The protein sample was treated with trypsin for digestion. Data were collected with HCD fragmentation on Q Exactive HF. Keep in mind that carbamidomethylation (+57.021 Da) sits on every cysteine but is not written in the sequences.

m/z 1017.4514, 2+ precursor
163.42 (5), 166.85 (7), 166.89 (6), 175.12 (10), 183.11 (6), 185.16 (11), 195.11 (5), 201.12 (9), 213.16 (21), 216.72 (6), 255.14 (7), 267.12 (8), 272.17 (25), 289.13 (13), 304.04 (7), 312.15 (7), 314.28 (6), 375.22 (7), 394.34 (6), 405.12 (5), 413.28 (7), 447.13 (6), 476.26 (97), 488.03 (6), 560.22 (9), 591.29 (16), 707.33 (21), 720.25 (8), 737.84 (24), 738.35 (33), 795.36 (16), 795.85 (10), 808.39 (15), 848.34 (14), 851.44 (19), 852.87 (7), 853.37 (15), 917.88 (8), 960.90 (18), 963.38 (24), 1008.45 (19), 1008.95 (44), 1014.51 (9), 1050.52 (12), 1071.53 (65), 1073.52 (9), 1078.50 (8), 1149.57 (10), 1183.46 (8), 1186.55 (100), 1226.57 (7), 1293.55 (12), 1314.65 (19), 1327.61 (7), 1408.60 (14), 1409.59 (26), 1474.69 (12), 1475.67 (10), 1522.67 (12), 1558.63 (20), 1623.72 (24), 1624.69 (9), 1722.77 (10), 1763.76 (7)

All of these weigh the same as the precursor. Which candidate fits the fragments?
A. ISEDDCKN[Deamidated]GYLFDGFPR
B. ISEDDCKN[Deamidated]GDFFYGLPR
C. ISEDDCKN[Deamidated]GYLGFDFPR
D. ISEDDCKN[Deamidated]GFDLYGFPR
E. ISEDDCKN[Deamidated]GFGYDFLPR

A fits best.

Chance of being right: 99%
Interpreted peaks: 175.12 y1 | 272.17 y2 | 476.26 y4 | 591.29 y5 | 738.35 y6 | 851.44 y7 | 1014.51 y8 | 1071.53 y9 | 1186.55 y10 | 1314.65 y11 | 1474.69 y12 | 737.84 y12++ | 795.36 y13++ | 852.87 y14++ | 960.90 y16++ | 201.12 b2 | 560.22 b5 | 720.25 b6 | 848.34 b7 | 963.38 b8 | 1183.46 b10 | 1558.63 b13 | 255.14 y2-NH3 | 183.11 b2-H2O | 312.15 b3-H2O | 1008.45 p-H2O++ | 1008.95 p-NH3++ | 289.13 internal CK | 447.13 internal SEDD